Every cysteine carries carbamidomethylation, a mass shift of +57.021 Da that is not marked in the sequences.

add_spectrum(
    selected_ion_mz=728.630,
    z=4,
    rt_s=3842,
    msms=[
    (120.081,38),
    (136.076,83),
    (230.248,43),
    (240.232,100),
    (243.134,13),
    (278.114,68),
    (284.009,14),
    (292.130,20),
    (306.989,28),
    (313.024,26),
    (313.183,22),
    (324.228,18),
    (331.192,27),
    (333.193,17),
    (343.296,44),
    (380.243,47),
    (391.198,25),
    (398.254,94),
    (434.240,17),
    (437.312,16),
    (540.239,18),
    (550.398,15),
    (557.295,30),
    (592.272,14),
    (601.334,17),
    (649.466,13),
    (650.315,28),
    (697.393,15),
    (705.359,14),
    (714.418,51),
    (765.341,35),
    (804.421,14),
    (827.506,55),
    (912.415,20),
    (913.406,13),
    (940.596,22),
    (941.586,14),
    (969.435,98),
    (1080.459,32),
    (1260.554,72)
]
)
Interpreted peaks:
ion	m/z
immonium F	120.081
immonium Y	136.076
b2+	278.114
int YQ	292.130
int LPI	324.228
y2+	333.193
b3+	391.198
y3+	434.240
int LPII	437.312
y9-H2O++	540.239
int PIILL	550.398
b5+	601.334
int PIILLV	649.466
y5+	650.315
b6-NH3+	697.393
b6+	714.418
y6+	765.341
b7+	827.506
y7+	912.415
b8+	940.596
y8+	969.435
y9-NH3+	1080.459
y10+	1260.554
Candidate: YNLPIILLVVNNN[Deamidated]GIYQGFDTDTWK
Confidence: moderate
Close rivals: YNLPIILLVVN[Deamidated]NNGIYQGFDTDTWK [very weak]; YNLPIILLVVNN[Deamidated]NGIYQGFDTDTWK [very weak]
Source protein: 2-hydroxyacyl-CoA lyase 1 (HACL1, Q9UJ83)
Position in protein: 471-495

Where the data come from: The origin of the sample is Homo sapiens. Digest: trypsin. Fragmentation = HCD.